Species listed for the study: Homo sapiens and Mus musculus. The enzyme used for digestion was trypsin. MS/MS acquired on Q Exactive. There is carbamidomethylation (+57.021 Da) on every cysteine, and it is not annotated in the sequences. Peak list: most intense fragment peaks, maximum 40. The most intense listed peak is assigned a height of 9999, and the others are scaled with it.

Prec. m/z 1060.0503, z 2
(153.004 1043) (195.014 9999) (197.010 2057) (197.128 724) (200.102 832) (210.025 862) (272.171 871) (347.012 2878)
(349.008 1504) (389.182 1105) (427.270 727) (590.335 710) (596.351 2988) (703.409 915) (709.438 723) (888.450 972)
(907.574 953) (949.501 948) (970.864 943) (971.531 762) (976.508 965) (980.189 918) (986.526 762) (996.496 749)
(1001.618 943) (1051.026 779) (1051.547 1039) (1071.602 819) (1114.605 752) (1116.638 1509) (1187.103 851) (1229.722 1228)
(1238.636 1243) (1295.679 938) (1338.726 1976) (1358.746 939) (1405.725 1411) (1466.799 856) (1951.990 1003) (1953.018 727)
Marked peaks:
1116.638  y10
1229.722  y11
1051.547  prec-NH3++
1001.618  y9
1358.746  y12
1051.026  prec-H2O++
Match: MSGGWELELN(deam)GTEAKLVRK
Conf.: possible
Alternative assignments: none
Neutral mass: 2118.086 Da